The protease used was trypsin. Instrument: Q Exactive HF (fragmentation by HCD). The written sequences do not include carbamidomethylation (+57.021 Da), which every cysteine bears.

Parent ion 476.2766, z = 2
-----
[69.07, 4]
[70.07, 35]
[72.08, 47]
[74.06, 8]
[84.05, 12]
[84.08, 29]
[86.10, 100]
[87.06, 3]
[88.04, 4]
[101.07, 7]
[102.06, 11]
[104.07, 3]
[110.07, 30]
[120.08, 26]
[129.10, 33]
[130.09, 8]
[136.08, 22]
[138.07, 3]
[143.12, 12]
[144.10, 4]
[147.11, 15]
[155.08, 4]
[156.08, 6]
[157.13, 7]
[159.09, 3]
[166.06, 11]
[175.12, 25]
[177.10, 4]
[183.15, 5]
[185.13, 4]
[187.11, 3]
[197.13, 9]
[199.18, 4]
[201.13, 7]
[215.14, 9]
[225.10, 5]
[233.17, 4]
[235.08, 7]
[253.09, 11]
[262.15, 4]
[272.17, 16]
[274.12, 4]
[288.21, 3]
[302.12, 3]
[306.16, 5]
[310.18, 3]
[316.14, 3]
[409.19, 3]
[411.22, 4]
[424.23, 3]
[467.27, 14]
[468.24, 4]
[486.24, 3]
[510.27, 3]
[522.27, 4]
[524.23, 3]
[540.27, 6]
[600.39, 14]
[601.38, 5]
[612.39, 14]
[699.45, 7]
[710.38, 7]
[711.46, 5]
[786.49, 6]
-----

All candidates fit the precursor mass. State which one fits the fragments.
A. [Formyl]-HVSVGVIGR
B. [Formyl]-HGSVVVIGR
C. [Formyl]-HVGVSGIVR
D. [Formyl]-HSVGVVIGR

Choice D ([Formyl]-HSVGVVIGR).

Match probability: 0.85
Peak assignments: 175.12: y1, 600.39: y6, 699.45: y7, 786.49: y8, 166.06: b1, 253.09: b2, 409.19: b4, 235.08: b2-H2O, 138.07: a1, 225.10: a2, 467.27: prec-H2O^2+, 187.11: int. SV, 72.08: V immonium, 86.10: L/I immonium, 110.07: H immonium